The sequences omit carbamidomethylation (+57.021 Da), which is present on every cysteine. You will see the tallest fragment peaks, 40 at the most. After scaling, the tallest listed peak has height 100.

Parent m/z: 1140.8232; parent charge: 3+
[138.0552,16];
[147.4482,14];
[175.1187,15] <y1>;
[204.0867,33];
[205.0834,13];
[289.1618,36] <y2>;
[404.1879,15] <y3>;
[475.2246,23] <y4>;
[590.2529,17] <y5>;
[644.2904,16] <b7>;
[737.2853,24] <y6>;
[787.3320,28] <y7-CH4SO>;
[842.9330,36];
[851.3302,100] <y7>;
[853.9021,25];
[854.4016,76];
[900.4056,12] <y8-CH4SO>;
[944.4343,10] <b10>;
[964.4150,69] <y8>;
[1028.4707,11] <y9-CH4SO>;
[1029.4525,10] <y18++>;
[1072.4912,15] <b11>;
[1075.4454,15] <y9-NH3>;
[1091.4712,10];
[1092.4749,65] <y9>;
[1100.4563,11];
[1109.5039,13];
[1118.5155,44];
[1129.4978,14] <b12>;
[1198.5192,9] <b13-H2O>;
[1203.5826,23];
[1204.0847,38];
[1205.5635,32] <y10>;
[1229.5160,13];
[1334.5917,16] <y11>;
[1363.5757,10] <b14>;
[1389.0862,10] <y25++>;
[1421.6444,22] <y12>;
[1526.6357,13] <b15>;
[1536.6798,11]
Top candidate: VSDGGLDGKDQGSM[+15.9949]YGQSSNSELQINM[+15.9949]DADNR
Match confidence: 99%
Competing matches: -
Modifications: oxidation on M14 and oxidation on M27
Formula: C134H214N42O59S2
Calculated mass: 3419.4478 Da
Error: +0.0 ppm
Protein match: Disease resistance protein RLM3 (RLM3, Q9FT77)
Location: 615-646
Species: Arabidopsis thaliana
Precursor neutral mass: 3419.448 Da

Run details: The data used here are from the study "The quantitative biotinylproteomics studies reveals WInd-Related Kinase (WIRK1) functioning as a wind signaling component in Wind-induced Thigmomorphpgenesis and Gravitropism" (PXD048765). Sample source (organism): Arabidopsis thaliana. Sample conditions: material: aerial parts; treatment: wind 4 m/s for 5 min; genotype: MKK1-TurboID transgenic. The experiment used Orbitrap Fusion Lumos as its mass spectrometer.